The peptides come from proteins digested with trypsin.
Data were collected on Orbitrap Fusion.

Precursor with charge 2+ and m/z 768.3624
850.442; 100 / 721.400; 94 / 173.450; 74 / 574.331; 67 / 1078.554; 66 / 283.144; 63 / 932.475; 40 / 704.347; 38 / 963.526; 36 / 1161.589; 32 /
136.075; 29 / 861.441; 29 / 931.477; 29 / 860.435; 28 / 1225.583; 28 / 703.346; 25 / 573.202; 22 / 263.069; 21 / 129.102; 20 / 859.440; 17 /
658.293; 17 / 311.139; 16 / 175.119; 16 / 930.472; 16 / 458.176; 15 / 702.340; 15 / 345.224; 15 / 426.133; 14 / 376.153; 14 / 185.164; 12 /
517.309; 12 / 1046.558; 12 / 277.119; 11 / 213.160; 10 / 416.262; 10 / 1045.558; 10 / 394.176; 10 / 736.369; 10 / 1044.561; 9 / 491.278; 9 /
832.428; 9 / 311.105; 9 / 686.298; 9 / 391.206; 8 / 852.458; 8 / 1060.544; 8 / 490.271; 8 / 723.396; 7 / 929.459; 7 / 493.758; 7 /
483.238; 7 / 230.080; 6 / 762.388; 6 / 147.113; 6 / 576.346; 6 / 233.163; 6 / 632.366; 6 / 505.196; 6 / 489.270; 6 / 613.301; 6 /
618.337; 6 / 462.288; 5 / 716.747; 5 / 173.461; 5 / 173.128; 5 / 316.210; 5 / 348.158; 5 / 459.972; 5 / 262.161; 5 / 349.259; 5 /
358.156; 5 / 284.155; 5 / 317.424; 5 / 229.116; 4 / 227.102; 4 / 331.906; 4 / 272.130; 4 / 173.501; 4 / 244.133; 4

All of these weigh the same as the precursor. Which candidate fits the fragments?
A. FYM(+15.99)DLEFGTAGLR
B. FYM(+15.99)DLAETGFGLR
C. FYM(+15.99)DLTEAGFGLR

Choice A, FYM(+15.99)DLEFGTAGLR. The counts of b and y ions that match are 14 for A, 11 for B and 11 for C.

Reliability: 0.99
Assignments: {"y1": 175.119, "y3": 345.224, "y4": 416.262, "y5": 517.309, "y6": 574.331, "y7": 721.400, "y8": 850.442, "y9": 963.526, "y10": 1078.554, "y11": 1225.583, "y11++": 613.301, "b2": 311.139, "b3": 458.176, "b4": 573.202, "y8-H2O": 832.428, "y10-H2O": 1060.544, "y11-CH4SO": 1161.589, "b3-CH4SO": 394.176, "a2": 283.144, "p-CH4SO++": 736.369, "int. DL": 229.116, "int. M(+15.99)D": 263.069, "int. EF": 277.119, "int. YM(+15.99)": 311.105, "int. M(+15.99)DL": 376.153, "int. YM(+15.99)D": 426.133, "int. M(+15.99)DLE": 505.196, "Imm-Y": 136.075}